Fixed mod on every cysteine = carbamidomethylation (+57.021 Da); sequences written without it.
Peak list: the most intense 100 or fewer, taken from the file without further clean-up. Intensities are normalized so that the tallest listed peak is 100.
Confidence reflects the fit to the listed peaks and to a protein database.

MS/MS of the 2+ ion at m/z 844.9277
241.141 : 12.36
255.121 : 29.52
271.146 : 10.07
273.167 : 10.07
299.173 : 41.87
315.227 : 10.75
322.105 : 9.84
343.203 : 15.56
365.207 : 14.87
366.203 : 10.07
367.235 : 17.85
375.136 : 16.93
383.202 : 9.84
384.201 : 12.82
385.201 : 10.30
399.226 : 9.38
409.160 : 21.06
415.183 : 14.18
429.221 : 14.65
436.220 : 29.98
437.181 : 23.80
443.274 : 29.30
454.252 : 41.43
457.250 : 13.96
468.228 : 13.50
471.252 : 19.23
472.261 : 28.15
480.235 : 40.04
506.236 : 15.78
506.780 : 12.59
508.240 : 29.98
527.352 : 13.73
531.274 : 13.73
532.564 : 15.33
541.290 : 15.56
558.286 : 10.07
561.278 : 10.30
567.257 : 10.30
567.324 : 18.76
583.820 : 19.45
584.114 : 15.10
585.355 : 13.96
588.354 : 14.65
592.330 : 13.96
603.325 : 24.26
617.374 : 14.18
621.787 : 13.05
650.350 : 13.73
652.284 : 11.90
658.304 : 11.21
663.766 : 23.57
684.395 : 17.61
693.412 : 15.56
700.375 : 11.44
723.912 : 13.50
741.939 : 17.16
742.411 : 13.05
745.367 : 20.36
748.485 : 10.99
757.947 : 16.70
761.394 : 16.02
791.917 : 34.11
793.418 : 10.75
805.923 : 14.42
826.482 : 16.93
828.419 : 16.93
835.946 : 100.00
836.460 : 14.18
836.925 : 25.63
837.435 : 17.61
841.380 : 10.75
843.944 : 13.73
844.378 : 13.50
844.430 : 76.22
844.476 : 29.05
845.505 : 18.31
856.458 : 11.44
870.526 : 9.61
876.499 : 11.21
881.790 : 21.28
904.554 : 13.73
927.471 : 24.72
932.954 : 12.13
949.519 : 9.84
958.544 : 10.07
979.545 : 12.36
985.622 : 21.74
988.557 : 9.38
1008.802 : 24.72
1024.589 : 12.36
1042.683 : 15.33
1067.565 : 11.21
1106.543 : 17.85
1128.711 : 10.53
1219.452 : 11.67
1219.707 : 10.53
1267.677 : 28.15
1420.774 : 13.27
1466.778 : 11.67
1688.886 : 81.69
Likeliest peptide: QAVTAIDEVQKLADGM
Conf.: very likely, 90%
Not ruled out: none in contention
Calculated mass: 1687.8451 Da
Precursor mass error: -2.5 ppm
Bonds covered: 6 of 15
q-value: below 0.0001
Residues whose order the peaks leave open: Q1-V3, T4-A5, I6-E8, Q10-K11, L12-A13, D14-M16
Marked peaks: 322.105 (y3 +DGM); 506.236 (y5 +LA); 299.173 (b3 +QAV); 471.252 (b5 +TA); 828.419 (b8 +IDE); 927.471 (b9 +V); 592.330 (b11^2 +QK); 684.395 (b13^2 +LA); 375.136 (y4-H2O); 745.367 (y7-NH3); 383.202 (b4-NH3); 567.324 (b6-NH3); 761.394 (b15-H2O^2)

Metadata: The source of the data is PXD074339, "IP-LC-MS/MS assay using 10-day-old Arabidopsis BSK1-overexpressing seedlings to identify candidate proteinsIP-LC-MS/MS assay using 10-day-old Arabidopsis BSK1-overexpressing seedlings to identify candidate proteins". This one is from Arabidopsis thaliana. Recorded for this sample: material: seedlings; time: 10 days; extract: anti-GFP immunoprecipitation. Proteolytic enzyme: trypsin. Spectra from timsTOF Pro, fragmentation method CID.